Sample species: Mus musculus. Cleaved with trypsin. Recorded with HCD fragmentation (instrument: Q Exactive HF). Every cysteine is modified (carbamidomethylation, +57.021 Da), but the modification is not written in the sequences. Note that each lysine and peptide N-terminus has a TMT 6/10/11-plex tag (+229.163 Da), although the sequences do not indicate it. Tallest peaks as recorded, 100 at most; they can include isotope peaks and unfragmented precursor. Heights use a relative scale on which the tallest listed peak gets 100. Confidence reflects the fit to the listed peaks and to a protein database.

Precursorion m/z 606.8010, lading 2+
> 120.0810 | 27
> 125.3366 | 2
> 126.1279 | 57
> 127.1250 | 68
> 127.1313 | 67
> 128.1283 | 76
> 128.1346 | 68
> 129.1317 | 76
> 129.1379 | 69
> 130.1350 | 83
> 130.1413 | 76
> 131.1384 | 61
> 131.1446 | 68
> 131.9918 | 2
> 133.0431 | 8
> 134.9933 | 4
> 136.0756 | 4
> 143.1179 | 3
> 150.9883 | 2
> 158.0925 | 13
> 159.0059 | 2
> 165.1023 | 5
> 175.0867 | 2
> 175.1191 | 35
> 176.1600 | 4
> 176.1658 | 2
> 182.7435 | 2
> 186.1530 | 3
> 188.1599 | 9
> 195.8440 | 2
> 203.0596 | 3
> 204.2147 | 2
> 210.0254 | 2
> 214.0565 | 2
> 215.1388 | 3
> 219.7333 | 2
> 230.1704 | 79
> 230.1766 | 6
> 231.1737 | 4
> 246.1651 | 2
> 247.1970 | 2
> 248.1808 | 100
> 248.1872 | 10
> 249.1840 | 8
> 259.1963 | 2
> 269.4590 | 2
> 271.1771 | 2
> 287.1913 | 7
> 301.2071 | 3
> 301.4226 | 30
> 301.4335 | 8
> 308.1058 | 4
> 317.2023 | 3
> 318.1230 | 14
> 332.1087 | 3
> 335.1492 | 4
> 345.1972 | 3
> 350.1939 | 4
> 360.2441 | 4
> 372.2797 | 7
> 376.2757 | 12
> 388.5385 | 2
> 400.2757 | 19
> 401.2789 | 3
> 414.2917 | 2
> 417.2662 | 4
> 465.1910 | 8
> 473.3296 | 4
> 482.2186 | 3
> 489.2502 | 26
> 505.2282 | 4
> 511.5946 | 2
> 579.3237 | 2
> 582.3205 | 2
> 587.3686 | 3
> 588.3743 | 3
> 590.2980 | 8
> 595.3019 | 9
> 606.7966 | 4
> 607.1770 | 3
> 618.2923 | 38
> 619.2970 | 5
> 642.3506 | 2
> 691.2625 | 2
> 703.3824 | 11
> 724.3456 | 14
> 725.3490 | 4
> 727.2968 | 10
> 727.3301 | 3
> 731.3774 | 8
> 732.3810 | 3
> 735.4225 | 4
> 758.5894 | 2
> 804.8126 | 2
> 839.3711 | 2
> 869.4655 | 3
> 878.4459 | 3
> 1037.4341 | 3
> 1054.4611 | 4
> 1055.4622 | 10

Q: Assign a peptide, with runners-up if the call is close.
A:
- GSDEIFCR [99%]

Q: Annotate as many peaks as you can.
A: 120.0810 (immonium F), 126.1279 (tag reporter), 127.1250 (tag reporter), 127.1313 (tag reporter), 128.1283 (tag reporter), 128.1346 (tag reporter), 129.1317 (tag reporter), 129.1379 (tag reporter), 130.1350 (tag reporter), 130.1413 (tag reporter), 131.1384 (tag reporter), 131.1446 (tag reporter), 133.0431 (immonium C(cam)), 158.0925 (y1-17), 175.1191 (y1), 230.1704 (cleaved tag), 231.1737 (cleaved tag M+1), 259.1963 (a1), 287.1913 (b1), 318.1230 (y2-17), 332.1087 (int SDE), 335.1492 (y2), 465.1910 (y3-17), 482.2186 (y3), 489.2502 (b3), 505.2282 (int DEIF), 590.2980 (a4), 595.3019 (y4), 606.7966 (prec^2+), 618.2923 (b4), 619.2970 (b4 M+1), 703.3824 (a5), 724.3456 (y5), 725.3490 (y5 M+1), 731.3774 (b5), 732.3810 (b5 M+1), 839.3711 (y6), 878.4459 (b6)

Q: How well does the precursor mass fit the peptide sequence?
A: theoretical_mz=606.7977; error=+5.5 ppm.